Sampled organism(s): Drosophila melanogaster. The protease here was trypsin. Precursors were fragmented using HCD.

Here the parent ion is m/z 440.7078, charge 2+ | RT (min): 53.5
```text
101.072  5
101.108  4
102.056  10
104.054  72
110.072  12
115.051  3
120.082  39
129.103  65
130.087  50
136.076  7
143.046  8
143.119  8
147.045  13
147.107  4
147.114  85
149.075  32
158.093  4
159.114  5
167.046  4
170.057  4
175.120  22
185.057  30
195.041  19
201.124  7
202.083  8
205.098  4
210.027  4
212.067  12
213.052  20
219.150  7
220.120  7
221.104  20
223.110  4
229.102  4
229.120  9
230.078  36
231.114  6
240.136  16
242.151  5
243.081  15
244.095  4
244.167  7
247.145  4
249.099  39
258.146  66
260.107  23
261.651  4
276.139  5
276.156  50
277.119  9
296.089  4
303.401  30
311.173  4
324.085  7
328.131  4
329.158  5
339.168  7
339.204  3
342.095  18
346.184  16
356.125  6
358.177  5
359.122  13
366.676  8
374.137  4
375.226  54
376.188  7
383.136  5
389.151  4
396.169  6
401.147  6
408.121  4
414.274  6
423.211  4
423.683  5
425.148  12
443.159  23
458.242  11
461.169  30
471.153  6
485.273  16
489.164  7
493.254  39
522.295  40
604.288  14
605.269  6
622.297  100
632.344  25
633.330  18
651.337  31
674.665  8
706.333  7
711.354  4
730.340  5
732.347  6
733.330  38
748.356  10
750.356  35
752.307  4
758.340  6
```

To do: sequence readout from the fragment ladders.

At charge 2+, a precursor m/z of 440.7078 gives a neutral mass of 879.401 Da.

y ions read from the C-terminal end; the starting point is water plus a proton (19.018):
y1 147.114: +128.096 = K
y2 276.156: +129.042 = E
y3 375.226: +99.070 = V
y4 522.295: +147.069 = F
y5 651.337: +129.042 = E
Whole peptide (MH+) minus the last y ion: 229.07 = tentatively D + N, order unknown

Here is the b series, read from the N-terminus and starting from a proton (1.007):
b2 230.078: +229.071 = tentatively D + N, order unknown
b3 359.122: +129.044 = E

Putting the steps together: (229.071 Da)EFVEK. This is not a full sequence.

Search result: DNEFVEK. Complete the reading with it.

DN accounts for the 229.071 gap (calc. 229.070).
Whole peptide: calculated 879.397 Da, measured 879.401.

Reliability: 98%
Annotation: 101.108 -> imm K; 102.056 -> imm E; 120.082 -> imm F; 129.103 -> y1-H2O; 130.087 -> y1-NH3; 147.114 -> y1; 202.083 -> a2; 212.067 -> b2-H2O; 213.052 -> b2-NH3; 230.078 -> b2; 258.146 -> y2-H2O; 261.651 -> y4^2; 276.156 -> y2; 342.095 -> b3-NH3; 358.177 -> int. EFV-H2O; 359.122 -> b3; 375.226 -> y3; 376.188 -> int. EFV; 489.164 -> b4-NH3; 522.295 -> y4; 633.330 -> y5-H2O; 651.337 -> y5; 748.356 -> y6-NH3